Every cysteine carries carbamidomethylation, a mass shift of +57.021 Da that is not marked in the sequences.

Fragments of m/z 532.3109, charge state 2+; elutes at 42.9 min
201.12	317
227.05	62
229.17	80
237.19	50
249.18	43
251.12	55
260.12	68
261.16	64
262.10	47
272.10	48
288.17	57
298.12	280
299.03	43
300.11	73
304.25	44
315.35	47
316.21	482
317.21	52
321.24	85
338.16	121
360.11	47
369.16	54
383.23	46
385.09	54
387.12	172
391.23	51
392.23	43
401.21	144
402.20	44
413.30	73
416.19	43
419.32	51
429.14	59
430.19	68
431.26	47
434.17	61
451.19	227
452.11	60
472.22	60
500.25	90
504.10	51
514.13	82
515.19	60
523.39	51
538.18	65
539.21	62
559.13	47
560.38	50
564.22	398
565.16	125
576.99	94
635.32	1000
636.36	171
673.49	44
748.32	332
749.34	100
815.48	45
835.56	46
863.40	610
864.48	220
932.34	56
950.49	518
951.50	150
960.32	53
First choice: LSDIAILYR (prob. 0.99)
PTMs: none | Precursor mass error: -0.1 ppm | Matched intensity: 69% | Cleavages seen: 7 of 8 | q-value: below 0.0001 | Protein: ATP-dependent DNA helicase PcrA (pcrA, O34580) | Position in protein: 351-359 | Species: Bacillus subtilis | Measured neutral mass: 1062.607 Da | Order not shown by the fragments: Y8-R9
Fragment ions:
  201.12 b2
  288.17 a3
  298.12 b3-H2O
  316.21 b3
  338.16 y2
  401.21 a4
  429.14 b4
  434.17 y3-NH3
  451.19 y3
  452.11 y3 isotope
  472.22 a5
  500.25 b5
  564.22 y4
  565.16 y4 isotope
  635.32 y5
  636.36 y5 isotope
  748.32 y6
  749.34 y6 isotope
  863.40 y7
  864.48 y7 isotope
  950.49 y8
  951.50 y8 isotope

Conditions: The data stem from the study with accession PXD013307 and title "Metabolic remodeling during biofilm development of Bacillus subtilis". Taxonomy: Bacillus subtilis subsp. subtilis NCIB 3610 = ATCC 6051 = DSM 10. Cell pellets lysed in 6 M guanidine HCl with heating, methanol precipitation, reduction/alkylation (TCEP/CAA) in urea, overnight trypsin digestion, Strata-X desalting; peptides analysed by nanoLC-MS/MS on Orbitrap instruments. Experimental condition: strain: NCIB 3610; material: pellicle biofilm cells; time: 28 h. The protease here was trypsin. The spectra were recorded with HCD fragmentation. Fragments were measured at unit resolution, so match them within 0.5 m/z.